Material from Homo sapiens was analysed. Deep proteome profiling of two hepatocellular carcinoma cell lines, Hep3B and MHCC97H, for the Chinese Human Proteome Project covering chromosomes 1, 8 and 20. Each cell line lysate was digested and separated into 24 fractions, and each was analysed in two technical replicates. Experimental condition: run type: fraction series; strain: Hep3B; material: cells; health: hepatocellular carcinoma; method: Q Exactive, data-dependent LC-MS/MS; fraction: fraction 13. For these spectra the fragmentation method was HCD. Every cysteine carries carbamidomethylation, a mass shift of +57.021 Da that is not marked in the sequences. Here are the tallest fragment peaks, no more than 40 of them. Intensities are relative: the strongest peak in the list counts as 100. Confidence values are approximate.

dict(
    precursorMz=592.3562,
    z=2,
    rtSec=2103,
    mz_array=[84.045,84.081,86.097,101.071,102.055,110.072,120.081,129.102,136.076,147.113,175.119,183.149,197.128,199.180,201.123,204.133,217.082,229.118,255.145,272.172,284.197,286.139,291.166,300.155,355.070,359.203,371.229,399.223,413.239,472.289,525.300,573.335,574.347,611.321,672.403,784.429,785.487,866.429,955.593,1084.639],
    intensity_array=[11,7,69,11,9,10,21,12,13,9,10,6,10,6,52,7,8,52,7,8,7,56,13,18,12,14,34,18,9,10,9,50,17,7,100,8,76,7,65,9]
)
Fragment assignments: 175.119 [y(1) +R] | 272.172 [y(2) +P] | 359.203 [y(3) +S] | 472.289 [y(4) +L] | 573.335 [y(5) +T] | 672.403 [y(6) +V] | 785.487 [y(7) +I] | 955.593 [y(9) +GL] | 1084.639 [y(10) +E] | 229.118 [b(2) +VE] | 286.139 [b(3) +G] | 399.223 [b(4) +L] | 255.145 [y(2)-NH3] | 201.123 [a(2)] | 371.229 [a(4)] | 284.197 [internal GLI] | 300.155 [internal EGL] | 413.239 [internal EGLI] | 84.045 [E-H2O immonium] | 86.097 [L/I immonium] | 102.055 [E immonium]
Potential peptides:
1) VEGLIVTLSPR | 99%
Mods: none
Theoretical neutral mass: 1182.6972 Da
Precursor mass error: +0.5 ppm
Share of listed intensity explained: 78%
Cleavages seen: 10 of 10
Protein: Symplekin (SYMPK, Q92797)
Neutral mass: 1182.698 Da